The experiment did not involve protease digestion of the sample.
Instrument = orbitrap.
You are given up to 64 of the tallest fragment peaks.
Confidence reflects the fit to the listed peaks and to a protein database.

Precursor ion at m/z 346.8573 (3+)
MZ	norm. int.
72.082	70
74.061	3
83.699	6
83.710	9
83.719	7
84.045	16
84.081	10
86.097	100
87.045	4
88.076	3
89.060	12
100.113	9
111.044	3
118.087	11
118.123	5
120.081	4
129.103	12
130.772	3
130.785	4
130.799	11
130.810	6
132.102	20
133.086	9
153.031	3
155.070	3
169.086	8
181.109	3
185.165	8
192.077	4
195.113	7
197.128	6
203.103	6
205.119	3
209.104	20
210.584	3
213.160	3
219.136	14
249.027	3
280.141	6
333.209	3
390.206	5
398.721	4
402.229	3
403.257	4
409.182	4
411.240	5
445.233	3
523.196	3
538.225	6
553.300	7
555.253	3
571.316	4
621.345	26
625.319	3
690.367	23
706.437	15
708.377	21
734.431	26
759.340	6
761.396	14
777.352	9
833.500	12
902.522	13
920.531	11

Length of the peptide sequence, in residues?
9 residues.

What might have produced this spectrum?
AHAEEKLQL
Conf.: 99%

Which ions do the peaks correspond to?
132.102 -> y1; 209.104 -> b2; 280.141 -> b3; 409.182 -> b4; 538.225 -> b5; 390.206 -> b7 2+; 761.396 -> b7-H2O; 445.233 -> b8-H2O 2+; 181.109 -> a2; 84.045 -> imm(E-H2O); 84.081 -> imm(K-NH3); 86.097 -> imm(L/I)